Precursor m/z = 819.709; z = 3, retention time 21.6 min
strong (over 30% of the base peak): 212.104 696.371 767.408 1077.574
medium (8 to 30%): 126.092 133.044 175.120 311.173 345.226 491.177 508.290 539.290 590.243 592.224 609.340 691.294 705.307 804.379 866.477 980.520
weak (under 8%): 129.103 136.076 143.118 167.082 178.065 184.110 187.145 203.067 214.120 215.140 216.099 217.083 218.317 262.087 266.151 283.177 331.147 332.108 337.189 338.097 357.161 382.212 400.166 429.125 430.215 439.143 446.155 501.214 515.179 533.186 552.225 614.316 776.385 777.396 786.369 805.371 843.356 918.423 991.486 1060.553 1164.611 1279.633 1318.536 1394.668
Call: ITC[+57.0215]C[+57.0215]K[+86.0004]VNTDDSPNVASTYGIR [very strong, 99%]
Modifications: carbamidomethylation on C3, carbamidomethylation on C4 and malonylation on K5; Formula: C100H161N29O39S2; Calculated mass: 2456.0948 Da; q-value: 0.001; Observed mass: 2456.105 Da; Order not fixed by the main ion series: I1-T2, C3-T8, G19-I20
Fragment annotation:
immonium C(cam): 133.044
immonium Y: 136.076
y1: 175.120
internal PN-28: 184.110
a2: 187.145
internal DS: 203.067
internal PN: 212.104
internal VN: 214.120
b2: 215.140
internal NT: 216.099
internal TD: 217.083
internal TC[+57.0215]: 262.087
internal PNV: 311.173
internal TDD: 332.108
y3: 345.226
b3-18: 357.161
internal PNVA: 382.212
internal NTDD: 446.155
y4: 508.290
y10^2: 539.290
y5: 609.340
y6: 696.371
y7: 767.408
y8: 866.477
y9: 980.520
y10-17: 1060.553
y10: 1077.574
y11: 1164.611
y12: 1279.633
y13: 1394.668

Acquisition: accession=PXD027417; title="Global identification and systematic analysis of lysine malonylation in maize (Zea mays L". Derived from Zea mays. Recorded for this sample: strain: Qingnong-11; material: young leaves; time: four-leaf stage; setting: greenhouse, 25 °C; extract: anti-malonyllysine antibody enrichment of tryptic peptides. Digestion of the proteins employed trypsin. The spectra come from Q Exactive Plus, and fragmentation was by HCD.